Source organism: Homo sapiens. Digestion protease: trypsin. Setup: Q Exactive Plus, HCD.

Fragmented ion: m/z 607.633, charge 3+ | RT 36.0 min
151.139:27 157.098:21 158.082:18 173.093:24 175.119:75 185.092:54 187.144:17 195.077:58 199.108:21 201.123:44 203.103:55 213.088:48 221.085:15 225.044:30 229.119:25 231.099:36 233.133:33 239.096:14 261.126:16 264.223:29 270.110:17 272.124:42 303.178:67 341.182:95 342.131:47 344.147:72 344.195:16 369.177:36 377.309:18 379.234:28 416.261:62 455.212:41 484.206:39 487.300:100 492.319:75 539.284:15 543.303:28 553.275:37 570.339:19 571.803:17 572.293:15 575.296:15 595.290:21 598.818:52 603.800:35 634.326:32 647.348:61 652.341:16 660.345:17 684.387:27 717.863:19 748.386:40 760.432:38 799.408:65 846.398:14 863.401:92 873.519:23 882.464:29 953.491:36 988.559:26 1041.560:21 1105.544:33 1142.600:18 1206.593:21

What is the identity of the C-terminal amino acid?
R, arginine.

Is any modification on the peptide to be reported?
Yes (a diglycine remnant of ubiquitin on K8 and oxidation on M11).

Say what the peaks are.
y4 = 487.300, y7 = 863.401, y1 = 175.119, y2 = 303.178, y7-CH4SO = 799.408, y3 = 416.261, a2 = 203.103, b2-H2O = 213.088, internal GVD = 272.124, y6 = 748.386, b5-H2O = 484.206, y8++ = 553.275, b4-H2O = 369.177, b2 = 231.099, y9++ = 603.800, y8 = 1105.544, y5 = 634.326, y9 = 1206.593, y9-NH3++ = 595.290, y5-CH4SO = 570.339, y11++ = 717.863, y9-CH4SO = 1142.600, y9-CH4SO++ = 571.803, b3-H2O = 270.110, y10++ = 660.345

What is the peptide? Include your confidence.
ETGVDLTK[+114.0429]DNM[+15.9949]ALQR [99%]